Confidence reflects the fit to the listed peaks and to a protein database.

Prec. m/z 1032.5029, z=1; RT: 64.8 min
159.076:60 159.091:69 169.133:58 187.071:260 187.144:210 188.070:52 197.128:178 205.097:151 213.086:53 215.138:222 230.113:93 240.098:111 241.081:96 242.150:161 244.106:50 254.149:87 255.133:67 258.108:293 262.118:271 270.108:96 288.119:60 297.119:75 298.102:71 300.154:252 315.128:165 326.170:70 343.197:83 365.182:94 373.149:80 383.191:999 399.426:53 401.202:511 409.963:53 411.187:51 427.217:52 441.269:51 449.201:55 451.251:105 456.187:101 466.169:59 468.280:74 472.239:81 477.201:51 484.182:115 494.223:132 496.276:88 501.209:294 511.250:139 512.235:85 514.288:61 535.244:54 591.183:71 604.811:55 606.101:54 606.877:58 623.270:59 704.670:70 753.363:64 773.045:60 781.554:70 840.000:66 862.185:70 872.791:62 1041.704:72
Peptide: GEITIQEGW - 0.99
Precursor mass error: +3.1 ppm
Intensity explained: 46%
Cleavages seen: 6 of 8
Protein match: Ras-related protein Rab-39B (RAB39B, Q96DA2)
Position in protein: 178-186
Species: Homo sapiens
Precursor neutral mass: 1031.496 Da
Order not shown by the fragments: G1-E2, Q6-E7
Matched peaks:
159.076 60 a2
159.091 69 immonium W
169.133 58 n/a
187.071 260 b2
187.144 210 n/a
188.070 52 n/a
197.128 178 n/a
205.097 151 y1
213.086 53 n/a
215.138 222 n/a
230.113 93 n/a
240.098 111 n/a
241.081 96 n/a
242.150 161 n/a
244.106 50 y2-H2O
254.149 87 n/a
255.133 67 n/a
258.108 293 n/a
262.118 271 y2
270.108 96 n/a
288.119 60 n/a
297.119 75 internal QEG-H2O
298.102 71 n/a
300.154 252 b3
315.128 165 internal QEG
326.170 70 n/a
343.197 83 internal TIQ
365.182 94 n/a
373.149 80 y3-H2O
383.191 999 b4-H2O
399.426 53 n/a
401.202 511 b4
409.963 53 n/a
411.187 51 n/a
427.217 52 n/a
441.269 51 n/a
449.201 55 n/a
451.251 105 n/a
456.187 101 n/a
466.169 59 n/a
468.280 74 n/a
472.239 81 internal TIQE
477.201 51 n/a
484.182 115 n/a
494.223 132 n/a
496.276 88 b5-H2O
501.209 294 y4-H2O
511.250 139 n/a
512.235 85 n/a
514.288 61 b5
535.244 54 n/a
591.183 71 n/a
604.811 55 n/a
606.101 54 n/a
606.877 58 n/a
623.270 59 n/a
704.670 70 n/a
753.363 64 n/a
773.045 60 n/a
781.554 70 n/a
840.000 66 n/a
862.185 70 n/a
872.791 62 n/a
1041.704 72 n/a

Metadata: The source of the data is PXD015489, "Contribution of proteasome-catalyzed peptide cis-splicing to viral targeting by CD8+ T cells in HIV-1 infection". The sample was sourced from Homo sapiens. Sample conditions: strain: C8166; material: T cell line cells; treatment: HIV-1 IIIB infection; extract: HLA class I-bound peptides (W6/32 immunoprecipitation). Sample preparation did not include digestion with a protease. The data come from Orbitrap Fusion Lumos.